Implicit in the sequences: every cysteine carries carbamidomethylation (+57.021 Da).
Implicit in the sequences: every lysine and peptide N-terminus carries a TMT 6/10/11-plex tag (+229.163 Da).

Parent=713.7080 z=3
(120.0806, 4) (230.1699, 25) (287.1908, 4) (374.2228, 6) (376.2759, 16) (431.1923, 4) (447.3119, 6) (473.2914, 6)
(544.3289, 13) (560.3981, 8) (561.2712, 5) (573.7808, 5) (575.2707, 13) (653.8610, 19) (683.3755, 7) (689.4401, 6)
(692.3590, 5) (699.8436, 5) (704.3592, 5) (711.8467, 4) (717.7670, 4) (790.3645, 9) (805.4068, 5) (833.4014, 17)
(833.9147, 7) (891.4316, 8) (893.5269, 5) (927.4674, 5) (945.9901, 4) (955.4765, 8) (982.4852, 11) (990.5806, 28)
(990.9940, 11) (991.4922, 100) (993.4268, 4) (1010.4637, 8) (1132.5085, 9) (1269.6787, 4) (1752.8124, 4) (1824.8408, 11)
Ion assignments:
m/z 376.2759: y1
m/z 447.3119: y2
m/z 560.3981: y3
m/z 689.4401: y4
m/z 893.5269: y6
m/z 990.5806: y7
m/z 653.8610: y9^2+
m/z 833.9147: y12^2+
m/z 287.1908: b1
m/z 374.2228: b2
m/z 473.2914: b3
m/z 544.3289: b4
m/z 704.3592: b5
m/z 833.4014: b6
m/z 993.4268: b7
m/z 575.2707: b8^2+
m/z 790.3645: b12^2+
m/z 1132.5085: b8-NH3
m/z 805.4068: a6
m/z 431.1923: PGFE internal
m/z 120.0806: imm. F
m/z 230.1699: intact tag
Leading candidate: GSVACECRPGFELAK (0.99)
PTMs: only the fixed ones
Elemental formula: C86[13C]8H153N23[15N]2O27S2
Monoisotopic mass: 2138.1018 Da
Precursor error: +0.2 ppm
Intensity explained: 51%
Observed mass: 2138.102 Da

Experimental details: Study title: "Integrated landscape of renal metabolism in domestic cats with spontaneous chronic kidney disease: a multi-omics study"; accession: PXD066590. Source species: Felis catus. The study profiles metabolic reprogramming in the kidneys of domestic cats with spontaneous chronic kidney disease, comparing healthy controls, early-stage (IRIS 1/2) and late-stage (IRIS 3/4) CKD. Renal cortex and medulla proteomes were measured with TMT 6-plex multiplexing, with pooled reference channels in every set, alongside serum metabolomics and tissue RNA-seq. Recorded for this sample: material: kidney medulla. Proteins were proteolysed with trypsin. Data acquired on Orbitrap Fusion Lumos.